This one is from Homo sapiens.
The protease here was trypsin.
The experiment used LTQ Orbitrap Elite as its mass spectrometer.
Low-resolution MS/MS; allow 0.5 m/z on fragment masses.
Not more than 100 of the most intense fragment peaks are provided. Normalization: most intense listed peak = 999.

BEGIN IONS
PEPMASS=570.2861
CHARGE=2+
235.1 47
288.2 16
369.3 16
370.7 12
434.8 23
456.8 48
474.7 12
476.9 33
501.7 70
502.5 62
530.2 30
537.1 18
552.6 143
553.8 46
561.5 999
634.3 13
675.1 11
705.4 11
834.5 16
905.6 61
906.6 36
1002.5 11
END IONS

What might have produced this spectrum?
HPAEAPNNGAR[Label:13C(6)]
Chance of being right: 99%

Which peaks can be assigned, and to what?
b(3)-18 = 288.2, y(10)(2+) = 501.7, p-18(2+) = 561.5, y(9) = 905.6, y(9)+i = 906.6

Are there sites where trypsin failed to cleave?
Zero.

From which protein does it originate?
Insulin receptor substrate 4 (IRS4, O14654), residues 445 to 455.

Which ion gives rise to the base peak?
The identity of the m/z 561.5 peak is p-18(2+): the whole peptide after loss of water.

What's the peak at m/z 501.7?
Identity of m/z 501.7: y(10)(2+) - the last 10 residues (PAEAPNNGAR), charge 2+.